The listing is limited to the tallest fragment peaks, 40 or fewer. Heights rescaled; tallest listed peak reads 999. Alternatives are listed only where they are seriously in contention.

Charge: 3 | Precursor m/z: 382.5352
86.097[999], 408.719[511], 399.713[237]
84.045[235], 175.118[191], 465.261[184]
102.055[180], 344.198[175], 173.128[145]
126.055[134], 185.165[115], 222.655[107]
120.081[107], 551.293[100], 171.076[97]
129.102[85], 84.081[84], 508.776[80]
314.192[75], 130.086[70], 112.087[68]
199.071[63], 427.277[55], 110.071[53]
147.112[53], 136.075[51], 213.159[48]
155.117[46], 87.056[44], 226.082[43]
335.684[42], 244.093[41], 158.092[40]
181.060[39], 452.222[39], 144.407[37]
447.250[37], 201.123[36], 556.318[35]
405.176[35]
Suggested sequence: ESIENEIRR
Certainty: 0.99
Modified residues: none | Share of listed intensity explained: 74% | Bond coverage: 6 of 8 | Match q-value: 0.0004 | Species: Sparus aurata | Stretches of unproven order: N5-E6, I7-R8
Marked peaks: 84.05 imm. E-H2O, 86.10 imm. L/I, 87.06 imm. N, 102.06 a1, 112.09 imm. R-NH3, 158.09 y1-NH3, 173.13 SI-CO internal, 175.12 y1, 199.07 b2-H2O, 201.12 SI internal, 222.66 y3^2, 226.08 EN-H2O internal, 244.09 EN internal, 314.19 y2-NH3, 335.68 y5-NH3^2, 344.20 y5^2, 399.71 y6-H2O^2, 408.72 y6^2, 427.28 y3-NH3, 465.26 y7^2, 508.78 y8^2, 556.32 y4-NH3

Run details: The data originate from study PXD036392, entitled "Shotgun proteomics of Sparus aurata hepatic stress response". Taxonomy: Sparus aurata. Sample conditions: material: liver; trial: overcrowding; time: 54 days. Enzyme used for proteolysis: trypsin. Mass spectrometer used: Q Exactive.